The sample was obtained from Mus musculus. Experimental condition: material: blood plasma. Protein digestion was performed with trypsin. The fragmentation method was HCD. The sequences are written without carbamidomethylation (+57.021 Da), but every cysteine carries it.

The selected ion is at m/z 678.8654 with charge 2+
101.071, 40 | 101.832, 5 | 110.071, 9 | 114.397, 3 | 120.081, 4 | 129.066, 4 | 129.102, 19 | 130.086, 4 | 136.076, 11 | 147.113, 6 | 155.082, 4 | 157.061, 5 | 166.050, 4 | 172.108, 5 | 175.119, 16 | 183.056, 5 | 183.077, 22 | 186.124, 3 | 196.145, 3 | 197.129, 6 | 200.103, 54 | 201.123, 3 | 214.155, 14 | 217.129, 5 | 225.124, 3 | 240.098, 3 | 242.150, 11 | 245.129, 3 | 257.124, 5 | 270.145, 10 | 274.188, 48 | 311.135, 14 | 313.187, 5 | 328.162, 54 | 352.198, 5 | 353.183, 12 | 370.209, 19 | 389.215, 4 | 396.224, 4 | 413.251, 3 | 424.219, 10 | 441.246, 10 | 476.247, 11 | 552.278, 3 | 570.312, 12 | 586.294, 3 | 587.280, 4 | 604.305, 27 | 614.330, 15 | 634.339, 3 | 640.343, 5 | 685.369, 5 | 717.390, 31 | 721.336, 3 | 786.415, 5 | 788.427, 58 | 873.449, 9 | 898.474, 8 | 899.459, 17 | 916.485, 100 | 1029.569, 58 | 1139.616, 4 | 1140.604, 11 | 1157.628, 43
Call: AQQIQALQSN(deam)VR [0.99]
Modifications: deamidation on N10 | Order not shown by the fragments: A1-Q2
Matched peaks: 101.07 imm(Q), 172.11 a2, 175.12 y1, 183.08 b2-NH3, 200.10 b2, 214.16 internal QI-CO, 242.15 internal QI, 257.12 internal QQ, 274.19 y2, 311.14 b3-NH3, 313.19 internal IQA, 328.16 b3, 370.21 internal QQI, 389.22 y3, 413.25 a4, 424.22 b4-NH3, 441.25 b4, 476.25 y4, 552.28 b5-NH3, 570.31 y10-H2O²⁺, 586.29 y5-H2O, 587.28 y5-NH3, 604.31 y5, 634.34 y11-H2O²⁺, 640.34 b6, 717.39 y6, 788.43 y7, 898.47 y8-H2O, 899.46 y8-NH3, 916.49 y8, 1029.57 y9, 1139.62 y10-H2O, 1140.60 y10-NH3, 1157.63 y10